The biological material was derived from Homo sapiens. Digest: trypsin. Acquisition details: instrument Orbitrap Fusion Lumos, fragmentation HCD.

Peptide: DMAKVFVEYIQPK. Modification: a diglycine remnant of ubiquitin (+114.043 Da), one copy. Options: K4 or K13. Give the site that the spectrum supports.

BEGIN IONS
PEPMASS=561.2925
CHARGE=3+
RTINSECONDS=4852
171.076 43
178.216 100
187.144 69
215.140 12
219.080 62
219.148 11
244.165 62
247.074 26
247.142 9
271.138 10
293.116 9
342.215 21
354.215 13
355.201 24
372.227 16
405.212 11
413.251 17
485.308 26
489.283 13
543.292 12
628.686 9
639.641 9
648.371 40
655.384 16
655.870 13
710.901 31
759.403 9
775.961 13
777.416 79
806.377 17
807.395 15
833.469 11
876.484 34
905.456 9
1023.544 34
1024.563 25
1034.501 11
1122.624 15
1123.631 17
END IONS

The modification is on K4: DMAK(gg)VFVEYIQPK. Localization to K4 is in line with y2 at 244.165, y5 at 648.371 and y6 at 777.416; localization to K13 is not.

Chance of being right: 99%
Labelled peaks: 244.165: y2; 372.227: y3; 485.308: y4; 648.371: y5; 777.416: y6; 876.484: y7; 1023.544: y8; 1122.624: y9; 247.074: b2; 806.377: b6; 905.456: b7; 1034.501: b8; 354.215: y3-H2O; 355.201: y3-NH3; 759.403: y6-H2O; 219.080: a2; 293.116: int EY; 342.215: int K(gg)V; 405.212: int YIQ; 413.251: int AK(gg)V; 489.283: int K(gg)VF; 1123.631: y9 iso1